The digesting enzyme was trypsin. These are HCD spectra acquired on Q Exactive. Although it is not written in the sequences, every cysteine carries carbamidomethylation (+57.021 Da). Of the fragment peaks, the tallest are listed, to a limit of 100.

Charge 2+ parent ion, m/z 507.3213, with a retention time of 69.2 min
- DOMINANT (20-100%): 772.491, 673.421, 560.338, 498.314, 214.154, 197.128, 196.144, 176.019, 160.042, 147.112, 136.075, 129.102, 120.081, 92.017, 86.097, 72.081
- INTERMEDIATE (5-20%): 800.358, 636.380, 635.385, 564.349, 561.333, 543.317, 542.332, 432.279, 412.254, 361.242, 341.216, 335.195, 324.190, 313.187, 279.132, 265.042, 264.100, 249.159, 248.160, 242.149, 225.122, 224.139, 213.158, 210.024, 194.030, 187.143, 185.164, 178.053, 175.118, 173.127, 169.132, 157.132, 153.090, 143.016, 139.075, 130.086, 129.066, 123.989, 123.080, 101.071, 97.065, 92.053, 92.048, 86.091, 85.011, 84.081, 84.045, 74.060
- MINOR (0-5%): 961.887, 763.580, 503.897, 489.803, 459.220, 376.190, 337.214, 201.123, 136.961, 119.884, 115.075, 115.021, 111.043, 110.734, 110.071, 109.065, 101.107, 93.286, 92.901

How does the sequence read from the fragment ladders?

Neutral mass 1012.628 Da (precursor m/z 507.3213, 2+).

y series read C-terminus first; origin at water plus a proton (19.018):
y1 147.112: +128.094 = K
y2 248.160: +101.048 = T
y3 361.242: +113.082 = L/I
y4 432.279: +71.037 = A
y5 560.338: +128.059 = Q
y6 673.421: +113.083 = L/I
y7 772.491: +99.070 = V
Intact peptide (MH+) less the final y ion: 241.14 = a gap that could be L/I + Q

b series, N-terminal end first, starting from the mass of a proton (1.007):
b2 242.149: +241.142 = a gap that could be L/I + Q
b3 341.216: +99.067 = V

What the steps support is <gap 241.142>VLQALTK; they leave the rest open. I and L are not distinguished.

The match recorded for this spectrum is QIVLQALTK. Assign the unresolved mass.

QI accounts for the 241.142 gap (calc. 241.143).
Calculated mass 1012.628 Da; observed 1012.628 Da.

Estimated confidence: 99%
Peaks accounted for: V immonium at 72.081, T immonium at 74.060, Q-NH3 immonium at 84.045, K-NH3 immonium at 84.081, L/I immonium at 86.097, a1 at 101.071, K immonium at 101.107, y1-H2O at 129.102, y1-NH3 at 130.086, y1 at 147.112, internal IV-CO at 185.164, internal IV at 213.158, a2 at 214.154, b2-H2O at 224.139, b2-NH3 at 225.122, b2 at 242.149, y2 at 248.160, internal LQA at 313.187, b3-NH3 at 324.190, y6^2 at 337.214, b3 at 341.216, y3 at 361.242, internal VLQA at 412.254, y4 at 432.279, parent-H2O^2 at 498.314, y5-H2O at 542.332, y5-NH3 at 543.317, y5 at 560.338, b5-H2O at 564.349, b6-H2O at 635.385, y6 at 673.421, y7 at 772.491